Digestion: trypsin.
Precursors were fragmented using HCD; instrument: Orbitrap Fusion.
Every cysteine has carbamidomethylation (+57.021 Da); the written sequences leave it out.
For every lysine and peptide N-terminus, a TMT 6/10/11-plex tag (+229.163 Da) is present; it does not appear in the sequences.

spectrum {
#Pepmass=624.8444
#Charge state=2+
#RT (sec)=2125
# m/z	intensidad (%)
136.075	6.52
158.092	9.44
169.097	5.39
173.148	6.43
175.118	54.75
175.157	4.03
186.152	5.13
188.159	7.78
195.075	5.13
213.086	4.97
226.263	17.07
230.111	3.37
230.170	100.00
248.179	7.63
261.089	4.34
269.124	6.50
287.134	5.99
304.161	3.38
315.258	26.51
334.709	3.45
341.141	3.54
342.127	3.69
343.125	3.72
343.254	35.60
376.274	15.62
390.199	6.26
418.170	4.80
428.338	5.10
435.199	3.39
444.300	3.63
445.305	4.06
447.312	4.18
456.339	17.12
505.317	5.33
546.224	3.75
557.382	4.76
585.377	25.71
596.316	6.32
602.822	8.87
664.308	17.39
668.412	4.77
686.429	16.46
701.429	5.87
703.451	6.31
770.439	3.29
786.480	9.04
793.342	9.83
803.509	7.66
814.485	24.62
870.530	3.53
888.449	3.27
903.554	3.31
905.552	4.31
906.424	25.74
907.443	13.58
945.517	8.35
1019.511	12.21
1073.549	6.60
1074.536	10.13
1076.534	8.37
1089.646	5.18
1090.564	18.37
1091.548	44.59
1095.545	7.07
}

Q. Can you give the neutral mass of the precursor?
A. Taking the proton mass 1.00728 off the m/z and then multiplying by 2 gives 1247.674 Da.

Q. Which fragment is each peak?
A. 175.12 -> y1; 304.16 -> y2; 435.20 -> y3; 664.31 -> y5; 793.34 -> y6; 906.42 -> y7; 343.25 -> b1; 456.34 -> b2; 585.38 -> b3; 686.43 -> b4; 814.49 -> b5; 945.52 -> b6; 158.09 -> y1-NH3; 287.13 -> y2-NH3; 418.17 -> y3-NH3; 546.22 -> y4-NH3; 668.41 -> b4-H2O; 315.26 -> a1; 428.34 -> a2; 557.38 -> a3; 230.11 -> internal TQ; 261.09 -> internal ME; 230.17 -> cleaved tag

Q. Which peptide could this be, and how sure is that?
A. LIETQMER [99%]

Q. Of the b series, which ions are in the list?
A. b1, b2, b3, b4, b5 and b6.

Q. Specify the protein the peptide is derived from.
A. CCR4-NOT transcription complex subunit 3 (CNOT3, O75175), residues 83 to 90.